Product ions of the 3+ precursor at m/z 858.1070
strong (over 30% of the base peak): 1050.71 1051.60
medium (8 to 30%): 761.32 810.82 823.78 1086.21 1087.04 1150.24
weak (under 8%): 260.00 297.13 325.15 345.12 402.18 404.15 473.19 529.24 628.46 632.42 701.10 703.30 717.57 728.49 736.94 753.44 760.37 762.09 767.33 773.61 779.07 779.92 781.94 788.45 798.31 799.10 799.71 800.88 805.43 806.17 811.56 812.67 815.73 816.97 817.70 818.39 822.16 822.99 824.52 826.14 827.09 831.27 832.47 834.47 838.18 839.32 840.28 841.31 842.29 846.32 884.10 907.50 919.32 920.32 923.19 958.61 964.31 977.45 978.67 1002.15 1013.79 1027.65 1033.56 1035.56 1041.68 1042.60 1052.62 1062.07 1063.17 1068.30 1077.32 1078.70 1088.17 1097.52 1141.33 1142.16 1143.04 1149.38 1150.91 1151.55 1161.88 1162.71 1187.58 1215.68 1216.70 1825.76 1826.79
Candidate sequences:
1. AAMQAPSAGNQRPWEFIVVEDKK | 99%
Chemical formula: C114H178N32O34S
Precursor mass error: +3.4 ppm
Matched intensity: 44%
Bonds covered: 8 of 22
Observed mass: 2571.299 Da
Order not fixed by the main ion series: S7-A8, G9-Q11, R12-E15, F16-K23
What each peak is: 1050.71 is y18 2+, 1086.21 is y19 2+, 810.82 is y21 3+, 1150.24 is y20 2+, 761.32 is y20-H2O 3+, 977.45 is y8, 923.19 is y15 2+, 473.19 is b5, 1041.68 is y18-H2O 2+, 1002.15 is y17 2+, 773.61 is y12 2+, 1215.68 is y21 2+

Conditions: Sample: Eubacterium limosum. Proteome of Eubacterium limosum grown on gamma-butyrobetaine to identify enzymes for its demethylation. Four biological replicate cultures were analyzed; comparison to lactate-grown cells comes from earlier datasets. Sample details: strain: ATCC 8486; genome: CP019962.1; material: cells; treatment: gamma-butyrobetaine as growth substrate; dose: 50 mM; medium: defined anaerobic low salt medium. The proteins had been digested by trypsin. Spectra were acquired on Orbitrap Fusion. The fragment scans are low resolution (about ±0.5 m/z).